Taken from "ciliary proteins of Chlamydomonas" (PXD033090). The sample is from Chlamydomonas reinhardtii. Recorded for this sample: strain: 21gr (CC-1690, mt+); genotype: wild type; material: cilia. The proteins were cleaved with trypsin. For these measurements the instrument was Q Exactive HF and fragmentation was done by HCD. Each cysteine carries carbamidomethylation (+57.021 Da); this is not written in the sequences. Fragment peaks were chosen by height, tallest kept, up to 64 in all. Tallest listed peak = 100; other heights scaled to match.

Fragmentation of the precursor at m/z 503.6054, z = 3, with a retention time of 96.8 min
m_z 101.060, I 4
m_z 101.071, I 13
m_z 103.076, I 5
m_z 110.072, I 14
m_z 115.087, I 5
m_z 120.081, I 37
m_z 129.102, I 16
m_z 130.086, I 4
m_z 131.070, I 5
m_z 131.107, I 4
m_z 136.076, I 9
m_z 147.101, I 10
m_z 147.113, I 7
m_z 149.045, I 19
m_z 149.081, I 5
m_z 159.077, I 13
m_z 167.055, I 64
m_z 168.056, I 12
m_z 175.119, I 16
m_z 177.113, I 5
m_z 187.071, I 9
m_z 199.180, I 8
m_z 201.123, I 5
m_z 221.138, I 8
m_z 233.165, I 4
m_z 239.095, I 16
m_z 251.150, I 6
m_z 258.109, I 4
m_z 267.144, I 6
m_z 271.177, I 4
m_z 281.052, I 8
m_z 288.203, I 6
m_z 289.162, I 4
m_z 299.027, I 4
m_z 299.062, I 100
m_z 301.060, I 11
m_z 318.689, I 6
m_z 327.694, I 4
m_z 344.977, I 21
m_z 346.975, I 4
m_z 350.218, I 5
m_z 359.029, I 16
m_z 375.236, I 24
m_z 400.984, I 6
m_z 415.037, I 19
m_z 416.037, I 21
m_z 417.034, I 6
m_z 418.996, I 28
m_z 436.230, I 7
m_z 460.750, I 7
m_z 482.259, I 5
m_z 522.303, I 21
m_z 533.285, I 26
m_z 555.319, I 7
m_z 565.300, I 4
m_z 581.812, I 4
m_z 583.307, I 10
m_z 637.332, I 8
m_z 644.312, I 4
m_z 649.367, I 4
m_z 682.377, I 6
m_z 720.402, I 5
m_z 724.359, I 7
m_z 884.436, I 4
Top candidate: DALVHLAQQPFGGR - 0.99
PTMs: none
Elemental formula: C67H105N21O19
Share of listed intensity explained: 21%
Backbone bonds with an ion: 7 of 13
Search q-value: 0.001
Protein: adenylate kinase (CHLRE_06g249900v5, A8HYW3)
Protein's organism: Chlamydomonas reinhardtii
Assignments:
| m/z | ion |
|---|---|
| 175.119 | y1+ |
| 289.162 | y3+ |
| 436.230 | y4+ |
| 533.285 | y5+ |
| 267.144 | y5++ |
| 187.071 | b2+ |
| 649.367 | b6+ |
| 720.402 | b7+ |
| 644.312 | y6-NH3+ |
| 159.077 | a2+ |
| 101.071 | Q immonium |
| 110.072 | H immonium |
| 120.081 | F immonium |